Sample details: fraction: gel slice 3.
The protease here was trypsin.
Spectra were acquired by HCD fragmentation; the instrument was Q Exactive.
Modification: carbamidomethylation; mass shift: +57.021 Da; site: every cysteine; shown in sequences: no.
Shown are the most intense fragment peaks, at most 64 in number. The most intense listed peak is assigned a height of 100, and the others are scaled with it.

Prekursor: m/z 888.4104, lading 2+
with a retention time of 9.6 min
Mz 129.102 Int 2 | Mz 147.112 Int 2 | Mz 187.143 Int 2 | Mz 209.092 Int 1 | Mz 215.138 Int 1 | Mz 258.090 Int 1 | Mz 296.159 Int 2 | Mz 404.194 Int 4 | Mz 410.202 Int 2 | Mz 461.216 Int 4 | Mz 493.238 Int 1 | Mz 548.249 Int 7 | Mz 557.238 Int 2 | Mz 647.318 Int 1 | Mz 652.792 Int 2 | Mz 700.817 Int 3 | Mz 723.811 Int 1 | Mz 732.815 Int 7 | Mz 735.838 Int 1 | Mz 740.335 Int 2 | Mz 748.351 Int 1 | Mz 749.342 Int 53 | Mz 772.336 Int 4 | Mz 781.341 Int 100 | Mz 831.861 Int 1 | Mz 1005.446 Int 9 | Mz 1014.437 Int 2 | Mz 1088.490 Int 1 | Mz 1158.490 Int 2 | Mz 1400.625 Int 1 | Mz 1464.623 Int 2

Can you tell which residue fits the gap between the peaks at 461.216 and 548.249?
Peak-to-peak difference 87.033; matches serine (S), residue mass 87.032.

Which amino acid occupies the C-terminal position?
K = lysine.

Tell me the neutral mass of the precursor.
Multiplying (m/z − 1.00728) by 2 gives a neutral mass of 1774.806 Da.

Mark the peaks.
mz,ion
147.112,y1
404.194,y3
461.216,y4
548.249,y5
647.318,y6
1005.446,y9
1464.623,y13
732.815,y13 2+
781.341,y14 2+
831.861,y15 2+
215.138,b2
129.102,y1-H2O
1400.625,y13-CH4SO
700.817,y13-CH4SO 2+
723.811,y13-H2O 2+
749.342,y14-CH4SO 2+
772.336,y14-H2O 2+
187.143,a2
258.090,internal PC
296.159,internal TPP
410.202,internal PPTN
557.238,internal PPTNM[Oxidation]

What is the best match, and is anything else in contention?
LTPPTNM[Oxidation]PCTVSGPCK - near certain

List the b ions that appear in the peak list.
b2.

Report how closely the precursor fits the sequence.
From the calculated m/z, 888.4099, an error of +0.6 ppm follows.

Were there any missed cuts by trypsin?
Missed sites: 0.

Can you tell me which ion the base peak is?
It is y14 2+ at m/z 781.341: the last 14 residues (PPTNMPCTVSGPCK), charge 2+.